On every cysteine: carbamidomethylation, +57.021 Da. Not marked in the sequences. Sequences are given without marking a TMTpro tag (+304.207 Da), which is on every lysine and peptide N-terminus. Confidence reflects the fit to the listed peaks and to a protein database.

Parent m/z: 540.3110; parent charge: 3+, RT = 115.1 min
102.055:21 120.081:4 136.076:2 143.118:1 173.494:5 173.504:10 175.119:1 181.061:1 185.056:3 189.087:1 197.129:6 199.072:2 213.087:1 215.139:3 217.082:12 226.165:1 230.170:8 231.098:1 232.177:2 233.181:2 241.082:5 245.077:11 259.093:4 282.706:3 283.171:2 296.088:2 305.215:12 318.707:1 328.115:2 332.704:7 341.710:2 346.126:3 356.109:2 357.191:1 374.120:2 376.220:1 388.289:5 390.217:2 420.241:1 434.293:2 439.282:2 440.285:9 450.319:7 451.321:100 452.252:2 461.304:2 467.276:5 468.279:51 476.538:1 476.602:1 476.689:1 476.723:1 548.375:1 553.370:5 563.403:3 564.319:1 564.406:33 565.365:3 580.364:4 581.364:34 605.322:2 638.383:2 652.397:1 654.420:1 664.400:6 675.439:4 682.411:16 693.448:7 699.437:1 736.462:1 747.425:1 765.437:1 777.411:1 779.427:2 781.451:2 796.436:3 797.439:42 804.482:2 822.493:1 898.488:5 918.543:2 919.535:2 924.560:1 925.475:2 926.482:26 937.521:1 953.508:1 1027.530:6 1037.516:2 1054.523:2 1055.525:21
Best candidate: LYTDELEK
Certainty: tentative
Could also be: LYTDLEEK [doubtful]
Measured neutral mass: 1617.911 Da
Marked peaks for the leading candidate: 102.055 imm(E) | 136.076 imm(Y) | 189.087 internal TD-CO | 199.072 internal TD-H2O | 217.082 internal TD | 226.165 y1²⁺ | 245.077 internal DE | 305.215 whole tag | 328.115 internal TDE-H2O | 346.126 internal TDE | 434.293 y1-NH3 | 451.321 y1 | 553.370 a2 | 580.364 y2 | 581.364 b2 | 654.420 a3 | 664.400 b3-H2O | 675.439 y3-H2O | 682.411 b3 | 693.448 y3 | 779.427 b4-H2O | 797.439 b4 | 804.482 y4-H2O | 822.493 y4 | 898.488 a5 | 926.482 b5 | 937.521 y5

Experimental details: Organism: Mus musculus. The protease used was trypsin. The measurements used Orbitrap Fusion as the mass spectrometer and HCD for fragmentation.